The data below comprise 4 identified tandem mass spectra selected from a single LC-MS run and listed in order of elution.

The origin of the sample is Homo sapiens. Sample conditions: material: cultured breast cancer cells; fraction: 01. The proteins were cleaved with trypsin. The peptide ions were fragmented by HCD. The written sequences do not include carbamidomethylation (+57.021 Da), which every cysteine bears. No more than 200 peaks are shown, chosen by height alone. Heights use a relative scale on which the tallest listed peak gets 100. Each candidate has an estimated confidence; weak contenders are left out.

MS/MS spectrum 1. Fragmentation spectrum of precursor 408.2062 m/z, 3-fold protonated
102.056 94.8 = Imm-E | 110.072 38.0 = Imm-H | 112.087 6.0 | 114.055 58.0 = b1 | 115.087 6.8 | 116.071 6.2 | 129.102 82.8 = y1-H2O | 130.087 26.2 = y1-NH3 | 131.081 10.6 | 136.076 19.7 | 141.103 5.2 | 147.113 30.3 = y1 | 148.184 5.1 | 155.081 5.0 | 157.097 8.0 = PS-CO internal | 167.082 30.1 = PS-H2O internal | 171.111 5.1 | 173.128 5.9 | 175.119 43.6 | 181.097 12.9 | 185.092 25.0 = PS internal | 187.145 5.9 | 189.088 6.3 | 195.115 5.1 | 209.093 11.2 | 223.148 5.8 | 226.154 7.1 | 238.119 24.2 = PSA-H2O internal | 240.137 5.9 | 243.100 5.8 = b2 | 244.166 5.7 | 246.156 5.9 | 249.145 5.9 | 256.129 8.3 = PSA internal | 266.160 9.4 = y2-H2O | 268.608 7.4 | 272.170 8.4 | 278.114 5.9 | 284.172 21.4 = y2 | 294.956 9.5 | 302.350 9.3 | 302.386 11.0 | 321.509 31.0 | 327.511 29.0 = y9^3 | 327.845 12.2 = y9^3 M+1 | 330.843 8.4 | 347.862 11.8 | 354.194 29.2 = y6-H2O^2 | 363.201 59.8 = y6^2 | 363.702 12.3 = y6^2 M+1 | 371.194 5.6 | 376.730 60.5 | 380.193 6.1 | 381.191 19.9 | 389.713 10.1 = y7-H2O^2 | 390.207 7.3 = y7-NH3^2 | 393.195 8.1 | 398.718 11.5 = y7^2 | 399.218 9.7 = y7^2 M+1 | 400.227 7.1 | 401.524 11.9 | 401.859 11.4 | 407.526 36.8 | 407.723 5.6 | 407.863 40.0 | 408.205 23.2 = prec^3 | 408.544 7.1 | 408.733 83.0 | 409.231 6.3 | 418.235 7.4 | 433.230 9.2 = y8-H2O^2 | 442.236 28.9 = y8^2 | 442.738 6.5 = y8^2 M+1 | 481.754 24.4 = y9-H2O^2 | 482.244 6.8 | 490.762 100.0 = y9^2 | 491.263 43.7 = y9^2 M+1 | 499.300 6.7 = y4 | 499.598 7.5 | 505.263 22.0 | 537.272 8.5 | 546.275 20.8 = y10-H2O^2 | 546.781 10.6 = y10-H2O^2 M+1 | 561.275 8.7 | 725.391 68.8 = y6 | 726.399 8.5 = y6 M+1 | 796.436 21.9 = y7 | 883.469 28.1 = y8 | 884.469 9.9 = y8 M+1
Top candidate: [Acetyl]-AEPSAPESKHK, 99%
Mods: acetylation on the N-terminus
Explained intensity: 61%
Residues whose order the peaks leave open: P6-E7, S8-K9

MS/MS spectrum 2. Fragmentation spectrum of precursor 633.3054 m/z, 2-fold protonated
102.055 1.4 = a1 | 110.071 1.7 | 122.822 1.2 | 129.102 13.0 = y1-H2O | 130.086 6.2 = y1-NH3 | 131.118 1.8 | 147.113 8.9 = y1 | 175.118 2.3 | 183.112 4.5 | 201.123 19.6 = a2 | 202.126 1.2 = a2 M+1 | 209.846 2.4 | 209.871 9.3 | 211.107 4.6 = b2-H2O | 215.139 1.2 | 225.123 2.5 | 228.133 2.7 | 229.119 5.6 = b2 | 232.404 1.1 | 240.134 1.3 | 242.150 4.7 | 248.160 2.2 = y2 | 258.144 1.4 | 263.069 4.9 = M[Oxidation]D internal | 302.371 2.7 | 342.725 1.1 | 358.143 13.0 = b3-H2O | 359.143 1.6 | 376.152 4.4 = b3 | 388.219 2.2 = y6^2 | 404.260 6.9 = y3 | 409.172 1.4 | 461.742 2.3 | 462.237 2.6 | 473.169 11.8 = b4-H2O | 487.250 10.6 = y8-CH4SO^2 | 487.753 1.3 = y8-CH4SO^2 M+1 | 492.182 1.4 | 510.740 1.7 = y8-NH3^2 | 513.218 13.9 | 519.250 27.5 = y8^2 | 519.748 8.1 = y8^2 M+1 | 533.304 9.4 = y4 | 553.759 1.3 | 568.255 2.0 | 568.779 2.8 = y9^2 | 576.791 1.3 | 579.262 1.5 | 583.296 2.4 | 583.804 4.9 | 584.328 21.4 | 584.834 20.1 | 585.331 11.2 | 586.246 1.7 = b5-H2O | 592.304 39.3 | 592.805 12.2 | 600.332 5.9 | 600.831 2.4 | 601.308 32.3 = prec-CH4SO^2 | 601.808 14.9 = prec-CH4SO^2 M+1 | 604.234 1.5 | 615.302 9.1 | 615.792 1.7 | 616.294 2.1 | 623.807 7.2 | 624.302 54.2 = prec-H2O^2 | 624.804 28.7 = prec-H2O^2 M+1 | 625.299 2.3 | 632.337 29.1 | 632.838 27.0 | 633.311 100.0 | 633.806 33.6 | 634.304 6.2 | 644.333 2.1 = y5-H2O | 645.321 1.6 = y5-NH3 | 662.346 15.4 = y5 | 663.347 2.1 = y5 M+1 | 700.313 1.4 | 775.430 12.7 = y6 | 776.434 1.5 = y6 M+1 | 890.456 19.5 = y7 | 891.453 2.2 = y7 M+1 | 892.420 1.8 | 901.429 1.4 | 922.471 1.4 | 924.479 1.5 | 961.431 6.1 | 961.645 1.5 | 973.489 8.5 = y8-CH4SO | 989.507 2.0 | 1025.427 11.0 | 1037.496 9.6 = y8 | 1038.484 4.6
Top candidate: EVM[Oxidation]DLEERTK, 99%
Mods: oxidation on M3
Explained intensity: 46%
Residues whose order the peaks leave open: none

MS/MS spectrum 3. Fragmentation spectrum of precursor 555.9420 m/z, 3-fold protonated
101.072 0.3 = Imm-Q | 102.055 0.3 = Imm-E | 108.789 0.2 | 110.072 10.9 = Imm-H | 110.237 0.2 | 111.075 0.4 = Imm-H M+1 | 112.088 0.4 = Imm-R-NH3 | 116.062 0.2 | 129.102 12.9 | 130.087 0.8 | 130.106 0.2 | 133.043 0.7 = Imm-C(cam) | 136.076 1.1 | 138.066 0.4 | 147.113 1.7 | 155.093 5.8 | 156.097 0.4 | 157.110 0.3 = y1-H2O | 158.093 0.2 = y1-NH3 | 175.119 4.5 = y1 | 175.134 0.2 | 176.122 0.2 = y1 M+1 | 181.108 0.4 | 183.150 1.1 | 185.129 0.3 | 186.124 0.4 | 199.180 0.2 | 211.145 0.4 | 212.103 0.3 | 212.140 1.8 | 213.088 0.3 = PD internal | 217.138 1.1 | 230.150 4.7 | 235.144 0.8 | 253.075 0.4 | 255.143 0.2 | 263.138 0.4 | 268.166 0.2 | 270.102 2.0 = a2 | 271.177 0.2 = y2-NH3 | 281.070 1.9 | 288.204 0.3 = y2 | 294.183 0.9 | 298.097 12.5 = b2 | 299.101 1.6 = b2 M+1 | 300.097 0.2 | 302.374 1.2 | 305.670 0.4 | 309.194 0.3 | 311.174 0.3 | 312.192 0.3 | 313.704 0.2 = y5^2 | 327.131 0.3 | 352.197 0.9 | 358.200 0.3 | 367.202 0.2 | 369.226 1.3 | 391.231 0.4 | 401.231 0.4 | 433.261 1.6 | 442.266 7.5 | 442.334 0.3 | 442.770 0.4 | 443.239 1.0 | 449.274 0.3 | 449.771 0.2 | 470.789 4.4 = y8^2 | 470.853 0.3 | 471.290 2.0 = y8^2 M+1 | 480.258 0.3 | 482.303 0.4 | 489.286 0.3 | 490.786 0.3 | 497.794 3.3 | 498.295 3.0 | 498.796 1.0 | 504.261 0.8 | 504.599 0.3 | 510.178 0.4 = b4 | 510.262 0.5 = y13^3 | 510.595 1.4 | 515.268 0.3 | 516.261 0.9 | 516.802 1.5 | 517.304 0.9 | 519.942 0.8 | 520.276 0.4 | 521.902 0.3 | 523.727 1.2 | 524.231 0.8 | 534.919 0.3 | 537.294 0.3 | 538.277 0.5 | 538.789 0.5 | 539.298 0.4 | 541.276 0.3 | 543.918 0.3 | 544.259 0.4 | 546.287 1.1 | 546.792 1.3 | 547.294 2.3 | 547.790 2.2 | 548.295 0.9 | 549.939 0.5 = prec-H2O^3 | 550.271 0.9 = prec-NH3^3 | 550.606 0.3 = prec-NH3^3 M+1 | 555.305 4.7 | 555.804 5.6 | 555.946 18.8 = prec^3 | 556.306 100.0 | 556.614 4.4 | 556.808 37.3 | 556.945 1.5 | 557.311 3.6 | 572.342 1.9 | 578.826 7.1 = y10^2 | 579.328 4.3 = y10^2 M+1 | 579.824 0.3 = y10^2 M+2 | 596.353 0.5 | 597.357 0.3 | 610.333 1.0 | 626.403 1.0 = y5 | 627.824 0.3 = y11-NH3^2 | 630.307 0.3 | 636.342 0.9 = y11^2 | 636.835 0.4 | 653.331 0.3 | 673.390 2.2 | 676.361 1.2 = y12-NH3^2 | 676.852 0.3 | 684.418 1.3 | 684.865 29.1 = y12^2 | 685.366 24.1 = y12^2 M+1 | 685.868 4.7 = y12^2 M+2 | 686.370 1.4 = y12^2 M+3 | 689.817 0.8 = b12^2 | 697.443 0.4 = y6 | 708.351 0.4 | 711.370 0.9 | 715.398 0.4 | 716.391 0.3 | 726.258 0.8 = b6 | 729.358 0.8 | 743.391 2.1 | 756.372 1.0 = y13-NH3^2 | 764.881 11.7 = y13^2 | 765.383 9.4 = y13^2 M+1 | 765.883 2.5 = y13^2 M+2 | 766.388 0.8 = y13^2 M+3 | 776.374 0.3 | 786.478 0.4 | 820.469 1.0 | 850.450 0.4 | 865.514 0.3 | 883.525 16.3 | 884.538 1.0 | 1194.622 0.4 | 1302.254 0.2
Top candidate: HCPDSESRAPQILR, 99%
Mods: only the fixed ones
Explained intensity: 37%
Residues whose order the peaks leave open: S5-E6, S7-R8, P10-I12

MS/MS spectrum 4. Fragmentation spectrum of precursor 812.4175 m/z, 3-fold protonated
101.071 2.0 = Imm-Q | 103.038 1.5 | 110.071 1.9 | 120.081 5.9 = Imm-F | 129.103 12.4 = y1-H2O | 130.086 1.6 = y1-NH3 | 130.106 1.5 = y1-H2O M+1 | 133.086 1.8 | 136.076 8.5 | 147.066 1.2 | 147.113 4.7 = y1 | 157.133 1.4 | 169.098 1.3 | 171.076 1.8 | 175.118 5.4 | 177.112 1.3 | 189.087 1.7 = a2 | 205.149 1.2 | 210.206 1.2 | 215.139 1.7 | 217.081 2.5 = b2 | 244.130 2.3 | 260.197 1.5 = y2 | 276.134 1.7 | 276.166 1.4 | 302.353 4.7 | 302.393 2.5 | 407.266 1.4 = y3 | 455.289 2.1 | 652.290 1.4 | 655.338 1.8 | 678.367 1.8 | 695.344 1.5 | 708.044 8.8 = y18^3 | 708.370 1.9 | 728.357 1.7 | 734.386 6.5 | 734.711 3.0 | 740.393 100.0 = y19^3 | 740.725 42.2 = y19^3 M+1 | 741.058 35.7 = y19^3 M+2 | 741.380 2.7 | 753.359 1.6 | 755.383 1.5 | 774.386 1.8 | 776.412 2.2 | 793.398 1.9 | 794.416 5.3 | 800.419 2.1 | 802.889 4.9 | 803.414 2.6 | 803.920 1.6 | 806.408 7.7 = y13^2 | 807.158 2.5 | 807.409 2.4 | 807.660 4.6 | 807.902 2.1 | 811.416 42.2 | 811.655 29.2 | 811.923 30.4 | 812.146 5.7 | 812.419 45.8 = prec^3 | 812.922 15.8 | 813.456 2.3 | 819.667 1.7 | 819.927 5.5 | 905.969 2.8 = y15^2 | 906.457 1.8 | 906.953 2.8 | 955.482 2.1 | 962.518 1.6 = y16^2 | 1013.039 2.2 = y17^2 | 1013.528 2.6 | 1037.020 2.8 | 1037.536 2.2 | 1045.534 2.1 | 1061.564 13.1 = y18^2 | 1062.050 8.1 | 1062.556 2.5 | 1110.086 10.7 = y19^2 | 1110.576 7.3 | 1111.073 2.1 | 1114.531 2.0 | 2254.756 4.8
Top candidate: SEPPTLAQPSRWSSNFKDFLK, 90%
Mods: none
Explained intensity: 52%
Residues whose order the peaks leave open: S1-E2, A7-Q8, P9-D18